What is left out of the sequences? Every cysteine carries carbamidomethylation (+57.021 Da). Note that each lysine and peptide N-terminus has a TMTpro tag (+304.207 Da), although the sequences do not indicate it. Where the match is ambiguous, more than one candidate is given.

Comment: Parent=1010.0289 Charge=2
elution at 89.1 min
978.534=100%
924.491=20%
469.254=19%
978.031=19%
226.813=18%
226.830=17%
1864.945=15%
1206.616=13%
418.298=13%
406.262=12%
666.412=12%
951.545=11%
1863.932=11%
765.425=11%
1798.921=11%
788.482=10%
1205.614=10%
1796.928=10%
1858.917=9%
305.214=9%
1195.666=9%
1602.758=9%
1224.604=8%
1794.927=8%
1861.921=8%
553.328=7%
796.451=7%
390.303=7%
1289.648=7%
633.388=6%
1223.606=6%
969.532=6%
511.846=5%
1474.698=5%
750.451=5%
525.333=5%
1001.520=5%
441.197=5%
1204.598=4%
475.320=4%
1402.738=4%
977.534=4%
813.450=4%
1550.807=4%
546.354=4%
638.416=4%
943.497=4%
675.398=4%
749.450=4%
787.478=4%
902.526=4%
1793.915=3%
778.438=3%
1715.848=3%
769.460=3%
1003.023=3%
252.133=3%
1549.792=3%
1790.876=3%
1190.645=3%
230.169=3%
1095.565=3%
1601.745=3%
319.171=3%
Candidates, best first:
* LGASYPSN(+0.98)GGIIDFFR: likely
Measured neutral mass: 2018.043 Da
Marked peaks:
m/z 305.21: intact tag
m/z 390.30: a1
m/z 418.30: b1
m/z 469.25: y3
m/z 475.32: b2
m/z 546.35: b3
m/z 633.39: b4
m/z 778.44: b5-H2O
m/z 796.45: b5
m/z 924.49: y8
m/z 1001.52: prec-NH3^2
m/z 1095.57: b8
m/z 1223.61: y11
m/z 1224.60: y11 iso1
m/z 1550.81: b13
m/z 1601.75: y15

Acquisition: Digested with trypsin. MS instrument: Orbitrap Fusion Lumos.